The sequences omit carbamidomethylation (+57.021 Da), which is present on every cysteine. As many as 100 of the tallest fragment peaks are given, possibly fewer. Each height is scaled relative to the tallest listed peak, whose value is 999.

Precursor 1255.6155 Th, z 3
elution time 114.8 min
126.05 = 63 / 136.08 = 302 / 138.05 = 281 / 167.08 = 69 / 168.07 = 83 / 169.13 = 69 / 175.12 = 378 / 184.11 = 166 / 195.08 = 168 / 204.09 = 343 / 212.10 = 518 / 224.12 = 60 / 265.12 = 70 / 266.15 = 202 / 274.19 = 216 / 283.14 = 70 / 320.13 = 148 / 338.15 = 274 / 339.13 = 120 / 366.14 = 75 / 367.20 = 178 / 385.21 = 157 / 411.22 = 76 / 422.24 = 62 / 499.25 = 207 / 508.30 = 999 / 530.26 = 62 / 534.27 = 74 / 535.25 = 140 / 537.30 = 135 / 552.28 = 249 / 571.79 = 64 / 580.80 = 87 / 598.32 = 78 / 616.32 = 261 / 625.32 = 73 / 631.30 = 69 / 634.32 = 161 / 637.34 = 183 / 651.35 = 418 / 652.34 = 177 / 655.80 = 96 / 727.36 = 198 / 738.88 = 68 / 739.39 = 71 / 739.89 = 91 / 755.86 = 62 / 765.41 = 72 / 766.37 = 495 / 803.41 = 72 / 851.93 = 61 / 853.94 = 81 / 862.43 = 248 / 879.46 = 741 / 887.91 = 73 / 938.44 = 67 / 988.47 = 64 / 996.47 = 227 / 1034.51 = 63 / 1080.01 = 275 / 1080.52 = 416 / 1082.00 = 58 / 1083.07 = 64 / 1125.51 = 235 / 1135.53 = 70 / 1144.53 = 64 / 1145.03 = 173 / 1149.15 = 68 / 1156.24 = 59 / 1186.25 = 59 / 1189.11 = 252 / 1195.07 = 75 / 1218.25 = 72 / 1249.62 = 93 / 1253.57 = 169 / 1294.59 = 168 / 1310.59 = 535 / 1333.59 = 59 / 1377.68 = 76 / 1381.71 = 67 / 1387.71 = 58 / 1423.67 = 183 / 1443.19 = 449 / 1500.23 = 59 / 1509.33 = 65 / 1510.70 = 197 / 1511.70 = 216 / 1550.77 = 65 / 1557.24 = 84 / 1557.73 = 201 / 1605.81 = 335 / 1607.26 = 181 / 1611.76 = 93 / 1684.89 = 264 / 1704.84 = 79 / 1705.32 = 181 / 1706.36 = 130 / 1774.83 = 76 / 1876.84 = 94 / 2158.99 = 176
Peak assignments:
136.08: Imm-Y
175.12: y1
184.11: a2
195.08: b2-NH3
212.10: b2
265.12: int(TY)
274.19: y2
338.15: b4-H2O
339.13: b4-NH3
385.21: int(PSVT)
411.22: int(PVVD)
499.25: int(PTTAQ)
508.30: y4
534.27: b6-H2O
535.25: b6-NH3
537.30: int(PSGPVV)
552.28: b6
598.32: int(PTTAQV)
634.32: b7-NH3
637.34: y5
651.35: b7
655.80: y11++
755.86: y13++
766.37: b8
862.43: b9-NH3
879.46: b9
887.91: y15++
938.44: y16++
996.47: y8
1080.01: y19++
1080.52: y19++ isotope
1125.51: y9
1135.53: y20-H2O++
1144.53: y20++
1145.03: y20++ isotope
1253.57: y10
1310.59: y11
1377.68: b14
1423.67: y12
1443.19: y26++
1510.70: y13
1511.70: y13 isotope
1557.24: y28++
1605.81: b16
1611.76: y14
1704.84: y31++
1774.83: y15
Sequence: NPSGPVVDLPTTAQVEPSVTYTSLGQETEEEPHVR selected as M+1 (0.90)
Elemental formula: C162H255N43O60; Share of listed intensity explained: 65%; Cleavages seen: 22 of 34; Measured neutral mass: 3763.825 Da (M+1 peak)

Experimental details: This sample is of Homo sapiens origin. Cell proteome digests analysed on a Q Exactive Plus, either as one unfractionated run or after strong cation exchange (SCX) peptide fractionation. Experimental condition: method: strong cation exchange fractionation; extract: strong cation exchange peptide fraction; fraction: SCX fraction 4. Peptides were produced with trypsin as the protease. Fragmentation used: HCD.